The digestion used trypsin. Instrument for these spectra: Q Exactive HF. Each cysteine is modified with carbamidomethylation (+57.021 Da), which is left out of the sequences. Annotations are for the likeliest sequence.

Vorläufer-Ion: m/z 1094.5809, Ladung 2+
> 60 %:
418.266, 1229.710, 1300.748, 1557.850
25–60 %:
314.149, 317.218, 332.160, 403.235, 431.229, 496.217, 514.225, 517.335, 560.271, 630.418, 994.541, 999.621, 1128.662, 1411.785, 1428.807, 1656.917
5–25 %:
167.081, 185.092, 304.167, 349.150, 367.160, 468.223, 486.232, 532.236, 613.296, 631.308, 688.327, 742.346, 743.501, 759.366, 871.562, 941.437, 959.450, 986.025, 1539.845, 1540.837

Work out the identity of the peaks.
y3: 317.218
y4: 418.266
y5: 517.335
y6: 630.418
y7: 743.501
y8: 871.562
y9: 999.621
y10: 1128.662
y11: 1229.710
y12: 1300.748
y13: 1428.807
y14: 1557.850
y15: 1656.917
y18++: 994.541
b5: 532.236
b6: 631.308
b9: 959.450
y13-NH3: 1411.785
y14-H2O: 1539.845
y18-NH3++: 986.025
b4-H2O: 367.160
b5-H2O: 514.225
b6-H2O: 613.296
b7-H2O: 742.346
b9-H2O: 941.437
int(PS-H2O): 167.081
int(PS): 185.092
int(PSF-H2O): 314.149
int(PSF): 332.160
int(PSFV): 431.229
int(PSFVE): 560.271
int(PSFVEQ): 688.327
y14-H2O 13C: 1540.837

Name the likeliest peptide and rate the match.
{"EAPSFVEQATEQQILVTGIK": 0.99}

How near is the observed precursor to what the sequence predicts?
Expected m/z 1094.5784; deviation +2.3 ppm.

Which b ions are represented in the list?
b5, b6 and b9.